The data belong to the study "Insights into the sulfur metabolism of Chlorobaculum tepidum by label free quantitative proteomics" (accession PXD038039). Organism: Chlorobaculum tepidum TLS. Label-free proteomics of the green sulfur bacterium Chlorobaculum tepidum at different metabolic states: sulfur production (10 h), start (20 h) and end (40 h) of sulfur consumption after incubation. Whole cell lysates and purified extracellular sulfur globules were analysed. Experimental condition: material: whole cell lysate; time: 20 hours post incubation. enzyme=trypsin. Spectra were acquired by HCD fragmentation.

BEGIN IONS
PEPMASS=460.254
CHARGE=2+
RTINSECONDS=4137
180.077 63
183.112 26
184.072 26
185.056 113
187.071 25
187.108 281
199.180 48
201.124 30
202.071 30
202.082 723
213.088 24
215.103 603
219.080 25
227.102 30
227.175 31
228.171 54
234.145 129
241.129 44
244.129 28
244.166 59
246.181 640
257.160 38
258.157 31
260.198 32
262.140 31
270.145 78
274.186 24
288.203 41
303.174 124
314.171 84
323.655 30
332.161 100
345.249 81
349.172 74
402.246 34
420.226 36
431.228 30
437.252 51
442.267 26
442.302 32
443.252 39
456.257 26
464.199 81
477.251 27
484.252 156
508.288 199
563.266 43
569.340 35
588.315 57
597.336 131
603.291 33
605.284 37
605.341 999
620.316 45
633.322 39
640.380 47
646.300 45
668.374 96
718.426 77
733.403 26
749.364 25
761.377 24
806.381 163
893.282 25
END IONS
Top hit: SNLPAYVR
Match confidence: high
Molecular formula: C41H66N12O12
Theoretical neutral mass: 918.4923 Da
Bond coverage: 5 of 7
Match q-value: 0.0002
Source protein: Aminotransferase, class I (CT0110, Q8KG58)
Position in protein: 312-319
Protein's organism: Chlorobaculum tepidum
Order taken from the database: S1-N2, V7-R8
Assignments:
  274.186 y2
  437.252 y3
  508.288 y4
  605.341 y5
  303.174 y5++
  718.426 y6
  202.082 b2
  257.160 y2-NH3
  420.226 y3-NH3
  588.315 y5-NH3
  184.072 b2-H2O
  185.056 b2-NH3
  332.161 internal PAY
  431.228 internal PAYV